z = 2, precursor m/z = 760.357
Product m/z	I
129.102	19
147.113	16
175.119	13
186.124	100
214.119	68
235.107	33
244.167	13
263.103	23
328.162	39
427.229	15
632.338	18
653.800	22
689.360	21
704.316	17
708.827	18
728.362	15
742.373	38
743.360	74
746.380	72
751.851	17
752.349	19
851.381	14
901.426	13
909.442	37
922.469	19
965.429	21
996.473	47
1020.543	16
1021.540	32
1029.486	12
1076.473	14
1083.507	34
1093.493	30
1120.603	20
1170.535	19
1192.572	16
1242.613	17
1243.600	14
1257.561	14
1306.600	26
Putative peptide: NVNVQNFHM(+15.99)SWK - confident
Modified residues: oxidation on M9
Elemental formula: C67H98N20O19S
Share of listed intensity explained: 44%
Bonds covered: 7 of 11
Fragment annotation:
m/z 129.102: y1-18
m/z 147.113: y1
m/z 186.124: a2
m/z 214.119: b2
m/z 328.162: b3
m/z 427.229: b4
m/z 653.800: y10(2+)
m/z 704.316: y5
m/z 728.362: p-64(2+)
m/z 751.851: p-17(2+)
m/z 752.349: p-17(2+)+i
m/z 851.381: y6
m/z 901.426: y7-64
m/z 965.429: y7
m/z 1029.486: y8-64
m/z 1076.473: y8-17
m/z 1093.493: y8
m/z 1306.600: y10

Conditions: The sample was sourced from Scophthalmus maximus. Experimental condition: material: liver lipid droplets; time: 48 hours post-injection; treatment: PBS injection (control). Digestion of the proteins employed trypsin. Peptides were fragmented with HCD and the spectra were recorded on Q Exactive HF.